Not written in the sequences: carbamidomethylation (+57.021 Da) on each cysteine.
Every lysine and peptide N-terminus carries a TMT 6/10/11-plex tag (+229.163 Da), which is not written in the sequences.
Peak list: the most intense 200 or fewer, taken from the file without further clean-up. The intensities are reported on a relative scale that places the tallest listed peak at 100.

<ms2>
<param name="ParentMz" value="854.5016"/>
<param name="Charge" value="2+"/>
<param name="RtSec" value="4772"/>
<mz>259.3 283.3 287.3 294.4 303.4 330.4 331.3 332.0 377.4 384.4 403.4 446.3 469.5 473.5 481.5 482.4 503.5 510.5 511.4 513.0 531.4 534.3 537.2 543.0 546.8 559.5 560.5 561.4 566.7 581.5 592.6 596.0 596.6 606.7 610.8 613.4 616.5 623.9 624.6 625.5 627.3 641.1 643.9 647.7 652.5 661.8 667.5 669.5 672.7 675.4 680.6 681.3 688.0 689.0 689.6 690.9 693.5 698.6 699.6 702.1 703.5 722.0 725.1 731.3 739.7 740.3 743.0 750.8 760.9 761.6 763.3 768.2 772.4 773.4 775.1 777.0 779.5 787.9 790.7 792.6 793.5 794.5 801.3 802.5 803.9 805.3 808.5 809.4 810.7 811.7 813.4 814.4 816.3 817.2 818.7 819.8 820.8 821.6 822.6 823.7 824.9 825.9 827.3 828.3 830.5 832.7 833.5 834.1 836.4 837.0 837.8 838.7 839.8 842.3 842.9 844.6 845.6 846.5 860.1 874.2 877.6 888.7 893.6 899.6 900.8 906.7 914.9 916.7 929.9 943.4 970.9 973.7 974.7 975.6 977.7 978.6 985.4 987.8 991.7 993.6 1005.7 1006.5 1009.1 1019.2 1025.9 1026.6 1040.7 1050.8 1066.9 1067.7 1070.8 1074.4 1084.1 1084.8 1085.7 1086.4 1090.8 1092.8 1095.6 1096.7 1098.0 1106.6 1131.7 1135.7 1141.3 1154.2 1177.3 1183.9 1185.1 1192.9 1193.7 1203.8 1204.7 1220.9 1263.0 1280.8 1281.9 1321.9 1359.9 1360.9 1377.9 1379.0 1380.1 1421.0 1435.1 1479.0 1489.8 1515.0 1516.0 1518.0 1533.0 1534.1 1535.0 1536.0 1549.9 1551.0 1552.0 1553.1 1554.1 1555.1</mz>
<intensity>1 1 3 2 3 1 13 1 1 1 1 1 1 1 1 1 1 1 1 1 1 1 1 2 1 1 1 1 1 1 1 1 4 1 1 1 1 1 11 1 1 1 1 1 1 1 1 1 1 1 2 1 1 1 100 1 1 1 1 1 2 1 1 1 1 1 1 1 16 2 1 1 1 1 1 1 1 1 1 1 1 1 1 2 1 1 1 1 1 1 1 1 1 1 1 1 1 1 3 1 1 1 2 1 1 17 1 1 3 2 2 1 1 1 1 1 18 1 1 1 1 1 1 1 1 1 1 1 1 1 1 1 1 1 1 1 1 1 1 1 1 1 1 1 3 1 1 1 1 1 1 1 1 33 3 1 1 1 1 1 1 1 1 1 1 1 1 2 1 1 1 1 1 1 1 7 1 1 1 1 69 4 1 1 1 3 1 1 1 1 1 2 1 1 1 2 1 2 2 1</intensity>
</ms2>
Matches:
1. TPPVPANVSGATVLR (confidence 99%)
Modified residues: only the fixed ones; Formula: C73[13C]4H131N20[15N]O22; Mass error: +0.3 ppm; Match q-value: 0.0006; Organism: Mus musculus; Measured neutral mass: 1706.989 Da; Order not shown by the fragments: P3-V4, P5-N7, V8-R15
Peak labels:
- a1, 303.4
- b1, 331.3
- y11^2+, 543.0
- a4, 596.6
- b4, 624.6
- b4 13C, 625.5
- y14-H2O^2+, 680.6
- y14^2+, 689.6
- y8, 802.5
- precursor-H2O^2+, 845.6
- y11, 1084.8
- y11 13C, 1085.7
- y13, 1280.8
- y13 13C, 1281.9
- y14, 1377.9
- y14 13C, 1379.0

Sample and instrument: Sample organism: Mus musculus. Experimental condition: strain: Diversity Outbred; material: heart; mixed in run: 10 mice of ages 6, 12 and 18 months, both sexes. Enzyme: trypsin. The instrument was Orbitrap Fusion, and the fragmentation method was CID. Fragments were measured at unit resolution, so match them within 0.5 m/z.